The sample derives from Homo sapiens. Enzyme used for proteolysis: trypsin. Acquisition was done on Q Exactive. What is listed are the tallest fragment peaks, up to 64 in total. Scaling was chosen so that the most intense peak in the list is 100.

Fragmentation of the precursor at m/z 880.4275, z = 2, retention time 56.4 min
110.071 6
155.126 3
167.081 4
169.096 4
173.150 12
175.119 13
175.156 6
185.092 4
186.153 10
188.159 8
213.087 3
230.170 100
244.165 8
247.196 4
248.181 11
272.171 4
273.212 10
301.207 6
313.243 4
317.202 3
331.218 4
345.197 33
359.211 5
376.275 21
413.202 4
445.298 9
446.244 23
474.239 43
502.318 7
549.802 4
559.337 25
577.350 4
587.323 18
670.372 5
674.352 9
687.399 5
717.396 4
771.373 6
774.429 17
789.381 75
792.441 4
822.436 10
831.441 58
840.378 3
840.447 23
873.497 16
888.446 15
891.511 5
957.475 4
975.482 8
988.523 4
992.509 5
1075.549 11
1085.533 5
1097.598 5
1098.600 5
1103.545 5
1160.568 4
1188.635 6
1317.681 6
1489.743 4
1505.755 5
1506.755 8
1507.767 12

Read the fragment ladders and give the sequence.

The precursor sits at m/z 880.4275 with charge 2+, so the neutral mass is 1758.840 Da.

Reading from the N-terminal end, the b series starts at a proton (1.007):
b1 345.197: +344.190 = D with the terminal +229.16
b2 474.239: +129.042 = E
b3 587.323: +113.084 = L/I
b4 674.352: +87.029 = S
b5 789.381: +115.029 = D
b6 888.446: +99.065 = V
b7 975.482: +87.036 = S
b8 1103.545: +128.063 = Q
b9 1160.568: +57.023 = G
Last b ion to whole peptide (MH+, less water): 581.27 = residues not identified by this step

Sequence with mass gaps: [TMT6plex]-DELSDVSQG<gap 581.27>. L is written for L/I.

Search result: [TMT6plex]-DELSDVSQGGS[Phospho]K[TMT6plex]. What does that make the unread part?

The gap of 581.27 is GS[Phospho]K[TMT6plex], calculated 581.278.
Calculated mass 1758.844 Da; observed 1758.840 Da.

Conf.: high, 99%
Labelled peaks:
m/z 230.170: tag ion
m/z 317.202: a1
m/z 345.197: b1
m/z 376.275: y1
m/z 445.298: y2-H3PO4
m/z 446.244: a2
m/z 474.239: b2
m/z 502.318: y3-H3PO4
m/z 587.323: b3
m/z 674.352: b4
m/z 687.399: y5-H3PO4
m/z 771.373: b5-H2O
m/z 774.429: y6-H3PO4
m/z 789.381: b5
m/z 831.441: precursor-H3PO4++
m/z 873.497: y7-H3PO4
m/z 888.446: b6
m/z 957.475: b7-H2O
m/z 975.482: b7
m/z 988.523: y8-H3PO4
m/z 1075.549: y9-H3PO4
m/z 1085.533: b8-H2O
m/z 1103.545: b8
m/z 1160.568: b9
m/z 1188.635: y10-H3PO4
m/z 1317.681: y11-H3PO4